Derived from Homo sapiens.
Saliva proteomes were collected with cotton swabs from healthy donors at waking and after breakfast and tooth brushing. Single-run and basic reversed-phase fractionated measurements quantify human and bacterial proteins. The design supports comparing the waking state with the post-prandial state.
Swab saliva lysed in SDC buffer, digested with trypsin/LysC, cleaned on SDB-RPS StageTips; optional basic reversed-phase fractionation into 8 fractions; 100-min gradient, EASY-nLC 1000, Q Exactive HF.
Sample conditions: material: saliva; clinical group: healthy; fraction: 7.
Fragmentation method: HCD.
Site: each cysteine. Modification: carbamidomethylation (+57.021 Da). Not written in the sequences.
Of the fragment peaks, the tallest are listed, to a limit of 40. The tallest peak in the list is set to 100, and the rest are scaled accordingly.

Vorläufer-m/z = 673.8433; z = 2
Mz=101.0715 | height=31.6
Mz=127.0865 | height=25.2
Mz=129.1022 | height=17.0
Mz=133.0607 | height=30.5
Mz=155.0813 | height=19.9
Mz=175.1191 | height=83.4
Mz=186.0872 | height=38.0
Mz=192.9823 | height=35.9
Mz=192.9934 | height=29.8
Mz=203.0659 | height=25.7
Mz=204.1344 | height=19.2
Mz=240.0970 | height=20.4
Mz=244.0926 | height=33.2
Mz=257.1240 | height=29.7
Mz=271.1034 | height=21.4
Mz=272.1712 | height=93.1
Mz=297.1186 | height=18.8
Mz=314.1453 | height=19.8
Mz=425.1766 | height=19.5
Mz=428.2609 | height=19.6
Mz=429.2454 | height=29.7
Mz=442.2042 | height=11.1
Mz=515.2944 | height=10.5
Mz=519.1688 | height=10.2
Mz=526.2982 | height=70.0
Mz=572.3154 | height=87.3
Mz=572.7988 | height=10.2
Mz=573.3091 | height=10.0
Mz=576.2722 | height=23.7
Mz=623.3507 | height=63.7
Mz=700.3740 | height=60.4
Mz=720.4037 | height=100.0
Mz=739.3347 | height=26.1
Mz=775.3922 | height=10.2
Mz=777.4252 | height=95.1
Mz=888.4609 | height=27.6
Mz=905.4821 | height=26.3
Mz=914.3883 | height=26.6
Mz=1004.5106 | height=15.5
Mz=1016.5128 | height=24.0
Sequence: GQQQQGPPPPQGK (confident, 99%)
PTMs: none
Chemical formula: C57H91N19O19
Mass error: -1.3 ppm
Backbone bonds with an ion: 9 of 12
Order taken from the database: G1-Q2, P10-Q11, G12-K13
Ions assigned: 204.13 [y2]; 429.25 [y4]; 526.30 [y5]; 623.35 [y6]; 720.40 [y7]; 777.43 [y8]; 905.48 [y9]; 186.09 [b2]; 314.15 [b3]; 442.20 [b4]; 129.10 [y1-H2O]; 888.46 [y9-NH3]; 1016.51 [y10-NH3]; 297.12 [b3-NH3]; 425.18 [b4-NH3]; 127.09 [GP-CO internal]; 155.08 [GP internal]; 257.12 [QQ internal]; 101.07 [imm. Q]